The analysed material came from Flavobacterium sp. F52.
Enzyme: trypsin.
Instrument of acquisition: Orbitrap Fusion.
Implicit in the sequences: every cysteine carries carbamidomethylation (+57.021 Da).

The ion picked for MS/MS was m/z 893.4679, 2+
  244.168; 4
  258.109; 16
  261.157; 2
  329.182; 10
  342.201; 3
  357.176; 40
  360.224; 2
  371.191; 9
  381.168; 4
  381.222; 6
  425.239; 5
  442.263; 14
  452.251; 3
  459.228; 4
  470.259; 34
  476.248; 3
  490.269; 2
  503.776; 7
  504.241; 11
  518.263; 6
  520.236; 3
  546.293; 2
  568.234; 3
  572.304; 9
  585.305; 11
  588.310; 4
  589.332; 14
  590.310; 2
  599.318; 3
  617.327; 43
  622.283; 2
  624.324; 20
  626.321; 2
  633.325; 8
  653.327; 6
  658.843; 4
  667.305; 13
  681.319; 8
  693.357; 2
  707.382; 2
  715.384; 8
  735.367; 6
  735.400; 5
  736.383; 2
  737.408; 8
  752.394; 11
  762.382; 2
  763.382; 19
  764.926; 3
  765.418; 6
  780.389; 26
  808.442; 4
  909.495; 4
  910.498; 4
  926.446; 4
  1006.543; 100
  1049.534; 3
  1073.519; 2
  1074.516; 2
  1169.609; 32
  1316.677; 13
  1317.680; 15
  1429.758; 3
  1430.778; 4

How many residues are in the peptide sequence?
Length: 16 residues.

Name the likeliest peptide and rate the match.
GAEVLFYPTAIGWHPK
Chance of being right: 99%

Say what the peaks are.
244.168,y2
258.109,b3
261.157,internal LF
329.182,a4
342.201,internal EVL
357.176,b4
381.168,internal GWH
381.222,y3
442.263,a5
452.251,b5-H2O
470.259,b5
503.776,y9^2
585.305,y10^2
589.332,a6
599.318,b6-H2O
617.327,b6
624.324,y5
658.843,y11^2
715.384,y12^2
737.408,y6
752.394,a7
762.382,b7-H2O
764.926,y13^2
780.389,b7
808.442,y7
909.495,y8
910.498,y8 isotope
1006.543,y9
1049.534,b10
1169.609,y10
1316.677,y11
1317.680,y11 isotope
1429.758,y12

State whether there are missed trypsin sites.
Missed sites: 0.

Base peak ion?
m/z 1006.543: y9, the last 9 residues (PTAIGWHPK), charge 1+.

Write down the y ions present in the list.
y2, y3, y5, y6, y7, y8, y9, y10, y11, y12 and y13.